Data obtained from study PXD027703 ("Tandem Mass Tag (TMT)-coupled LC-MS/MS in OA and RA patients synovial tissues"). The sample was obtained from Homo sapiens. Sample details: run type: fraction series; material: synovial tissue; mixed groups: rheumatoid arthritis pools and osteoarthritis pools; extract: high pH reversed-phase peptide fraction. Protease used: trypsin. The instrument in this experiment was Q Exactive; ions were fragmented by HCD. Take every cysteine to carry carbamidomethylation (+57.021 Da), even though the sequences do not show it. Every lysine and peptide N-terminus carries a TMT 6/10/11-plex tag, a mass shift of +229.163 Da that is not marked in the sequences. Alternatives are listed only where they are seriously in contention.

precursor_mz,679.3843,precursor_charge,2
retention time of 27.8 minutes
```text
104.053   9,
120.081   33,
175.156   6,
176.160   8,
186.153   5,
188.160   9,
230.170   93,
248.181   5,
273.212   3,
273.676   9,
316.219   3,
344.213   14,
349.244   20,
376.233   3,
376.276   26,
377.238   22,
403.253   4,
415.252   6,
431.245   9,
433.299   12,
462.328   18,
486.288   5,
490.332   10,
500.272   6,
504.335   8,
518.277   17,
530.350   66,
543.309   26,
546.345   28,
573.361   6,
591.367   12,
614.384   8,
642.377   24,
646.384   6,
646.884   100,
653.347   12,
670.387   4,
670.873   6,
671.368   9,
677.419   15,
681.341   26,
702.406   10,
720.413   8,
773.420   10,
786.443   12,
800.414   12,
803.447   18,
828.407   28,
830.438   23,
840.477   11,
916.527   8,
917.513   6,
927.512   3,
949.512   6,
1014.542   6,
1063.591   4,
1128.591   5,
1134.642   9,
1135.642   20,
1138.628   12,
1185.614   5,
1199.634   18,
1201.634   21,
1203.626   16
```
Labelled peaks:
376.276  y1 +K
433.299  y2 +G
530.350  y3 +P
677.419  y4 +F
840.477  y5 +Y
927.512  y6 +S
1014.542  y7 +S
344.213  b1 +N
431.245  b2 +S
518.277  b3 +S
681.341  b4 +Y
828.407  b5 +F
500.272  b3-H2O
316.219  a1
403.253  a2
653.347  a4
800.414  a5
670.873  precursor-NH3^2
120.081  F immonium
230.170  tag ion
671.368  precursor-NH3^2+i
Sequence: NSSYFPGK
Match confidence: good, 90%
Modified residues: only the fixed ones
Monoisotopic mass: 1356.7443 Da
Share of listed intensity explained: 42%
Backbone bonds with an ion: 7 of 7
Protein's organism: Homo sapiens
Stretches of unproven order: none